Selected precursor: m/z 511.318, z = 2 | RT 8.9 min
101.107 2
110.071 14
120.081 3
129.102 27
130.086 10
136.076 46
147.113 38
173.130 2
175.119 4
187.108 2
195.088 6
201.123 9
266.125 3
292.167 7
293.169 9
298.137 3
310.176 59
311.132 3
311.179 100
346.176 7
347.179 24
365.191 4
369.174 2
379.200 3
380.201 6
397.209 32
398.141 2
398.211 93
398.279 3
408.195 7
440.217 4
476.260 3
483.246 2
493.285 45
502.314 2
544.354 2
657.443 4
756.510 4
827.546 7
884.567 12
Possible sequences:
  HGAVLLQKR 90%
Mods: none | Formula: C45H80N16O11 | Explained intensity: 14% | Backbone bonds with an ion: 6 of 8 | From protein: Ribosomal RNA small subunit methyltransferase A (rsmA, B2UR67) | Location: 321-329 | Organism: Akkermansia muciniphila
Explained peaks: 101.107 [imm(K)], 110.071 [imm(H)], 175.119 [y1+], 195.088 [b2+], 266.125 [b3+], 347.179 [b4-H2O+], 365.191 [b4+], 502.314 [p-H2O++], 544.354 [y4+], 657.443 [y5+], 756.510 [y6+], 827.546 [y7+], 884.567 [y8+]

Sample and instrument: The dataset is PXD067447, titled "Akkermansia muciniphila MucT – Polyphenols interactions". Taxon: Akkermansia muciniphila ATCC BAA-835. Proteolysis: trypsin. MS/MS on Orbitrap Exploris 480, fragmentation by HCD.